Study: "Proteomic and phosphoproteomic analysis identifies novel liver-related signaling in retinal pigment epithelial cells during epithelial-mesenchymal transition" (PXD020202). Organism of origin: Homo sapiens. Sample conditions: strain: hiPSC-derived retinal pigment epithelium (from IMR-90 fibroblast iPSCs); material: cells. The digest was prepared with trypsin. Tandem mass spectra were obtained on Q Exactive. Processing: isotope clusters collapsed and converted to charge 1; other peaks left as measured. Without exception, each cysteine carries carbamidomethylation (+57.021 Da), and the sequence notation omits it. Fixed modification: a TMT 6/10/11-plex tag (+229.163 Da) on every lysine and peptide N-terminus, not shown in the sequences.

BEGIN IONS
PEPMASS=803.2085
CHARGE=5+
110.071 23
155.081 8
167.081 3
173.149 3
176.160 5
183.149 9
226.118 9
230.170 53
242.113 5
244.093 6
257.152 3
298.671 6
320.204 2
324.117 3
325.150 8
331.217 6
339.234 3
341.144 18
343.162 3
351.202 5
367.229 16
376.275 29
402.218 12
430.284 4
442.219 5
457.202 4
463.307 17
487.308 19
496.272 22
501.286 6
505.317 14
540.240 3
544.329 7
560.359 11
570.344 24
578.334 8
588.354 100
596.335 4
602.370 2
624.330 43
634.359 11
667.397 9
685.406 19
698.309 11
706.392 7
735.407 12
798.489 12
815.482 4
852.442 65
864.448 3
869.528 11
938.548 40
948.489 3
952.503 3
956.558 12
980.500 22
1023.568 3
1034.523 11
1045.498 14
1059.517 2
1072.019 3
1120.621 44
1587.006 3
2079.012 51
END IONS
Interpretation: TVGTPIASVPGSTNTGTVPGSEKDSDSM(+15.99)ETEEK
Assignment confidence: probable
Calculated mass: 4011.0087 Da
Precursor error: -0.6 ppm
Cleavages seen: 13 of 32
Species: Homo sapiens
Observed mass: 4011.006 Da
Fragment ions: 230.170 intact tag; 242.113 PGS internal; 331.217 b1; 343.162 PGST internal; 376.275 y1; 430.284 b2; 457.202 PGSTN internal; 487.308 b3; 505.317 y2; 560.359 a4; 570.344 b4-H2O; 588.354 b4; 634.359 y3; 667.397 b5-H2O; 685.406 b5; 735.407 y4; 798.489 b6; 864.448 y5; 869.528 b7; 938.548 b8-H2O; 956.558 b8; 1034.523 y7-CH4SO; 2079.012 y15-CH4SO